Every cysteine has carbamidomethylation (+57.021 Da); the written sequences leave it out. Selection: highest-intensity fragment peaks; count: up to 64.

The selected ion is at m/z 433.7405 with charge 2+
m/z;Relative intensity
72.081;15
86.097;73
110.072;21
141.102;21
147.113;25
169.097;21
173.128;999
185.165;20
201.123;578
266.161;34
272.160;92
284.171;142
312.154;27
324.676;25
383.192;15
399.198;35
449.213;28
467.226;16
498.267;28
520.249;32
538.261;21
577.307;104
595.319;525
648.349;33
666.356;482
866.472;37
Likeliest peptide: SIAPVDHK, almost certain, 99%
Elemental formula: C38H63N11O12
Precursor mass error: +0.8 ppm
Share of listed intensity explained: 97%
Observed mass: 865.466 Da
Stretches of unproven order: S1-I2
Peak labels:
imm. V 72.081
imm. L/I 86.097
imm. H 110.072
int. AP-CO 141.102
y1+ 147.113
int. AP 169.097
a2+ 173.128
b2+ 201.123
y2-H2O+ 266.161
b3+ 272.160
y2+ 284.171
int. PVD 312.154
y6-H2O++ 324.676
int. APVD 383.192
y3+ 399.198
int. PVDH 449.213
y4+ 498.267
y5-H2O+ 577.307
y5+ 595.319
y6-H2O+ 648.349
y6+ 666.356
precursor+ 866.472

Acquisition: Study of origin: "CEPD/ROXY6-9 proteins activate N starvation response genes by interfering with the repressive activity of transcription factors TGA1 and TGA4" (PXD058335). Sample organism: Arabidopsis thaliana. Sample conditions: strain: Col-0; material: root; treatment: biotin 150 µM, 1 h; extract: streptavidin pull-down of biotinylated proteins. Digestion: trypsin. The data come from Q Exactive HF. Charge deconvolution was applied to those fragments whose charge was readable.